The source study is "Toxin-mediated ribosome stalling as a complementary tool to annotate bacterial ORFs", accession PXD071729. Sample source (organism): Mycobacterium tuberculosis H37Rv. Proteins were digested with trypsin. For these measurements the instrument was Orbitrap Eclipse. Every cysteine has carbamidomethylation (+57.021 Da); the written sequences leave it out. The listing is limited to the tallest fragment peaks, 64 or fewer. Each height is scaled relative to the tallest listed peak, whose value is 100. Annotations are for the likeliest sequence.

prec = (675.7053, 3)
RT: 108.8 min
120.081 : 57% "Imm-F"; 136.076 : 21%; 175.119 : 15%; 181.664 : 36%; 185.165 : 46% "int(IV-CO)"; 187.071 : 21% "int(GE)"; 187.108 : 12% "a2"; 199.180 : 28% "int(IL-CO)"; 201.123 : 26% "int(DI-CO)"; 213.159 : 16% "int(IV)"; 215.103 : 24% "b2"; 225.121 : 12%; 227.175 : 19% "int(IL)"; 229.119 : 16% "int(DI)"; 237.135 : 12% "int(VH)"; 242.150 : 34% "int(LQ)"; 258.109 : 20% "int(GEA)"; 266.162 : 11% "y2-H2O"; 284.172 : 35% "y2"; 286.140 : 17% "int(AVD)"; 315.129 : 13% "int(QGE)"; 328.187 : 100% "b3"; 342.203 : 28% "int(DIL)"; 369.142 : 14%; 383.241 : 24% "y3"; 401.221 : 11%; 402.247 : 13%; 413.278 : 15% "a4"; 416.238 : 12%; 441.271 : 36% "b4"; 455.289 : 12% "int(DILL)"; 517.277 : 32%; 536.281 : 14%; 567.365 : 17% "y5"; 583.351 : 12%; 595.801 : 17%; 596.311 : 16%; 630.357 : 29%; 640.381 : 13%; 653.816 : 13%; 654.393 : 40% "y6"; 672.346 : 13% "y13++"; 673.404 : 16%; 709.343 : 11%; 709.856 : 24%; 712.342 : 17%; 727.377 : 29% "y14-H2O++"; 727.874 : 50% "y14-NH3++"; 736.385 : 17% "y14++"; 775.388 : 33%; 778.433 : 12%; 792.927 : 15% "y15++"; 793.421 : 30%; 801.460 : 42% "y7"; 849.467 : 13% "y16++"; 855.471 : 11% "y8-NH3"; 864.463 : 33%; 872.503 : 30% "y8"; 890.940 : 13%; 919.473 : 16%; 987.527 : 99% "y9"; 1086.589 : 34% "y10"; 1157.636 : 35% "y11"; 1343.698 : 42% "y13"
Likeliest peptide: VDILLQGEAVDAFSAIVHK
Match probability: 99%
Also possible: -
Formula: C92H149N23O28; Monoisotopic mass: 2024.0942 Da; Mass error: -0.1 ppm; Matched intensity: 70%; Bonds covered: 14 of 18; Stretches of unproven order: V1-D2, G7-E8, A15-I16, H18-K19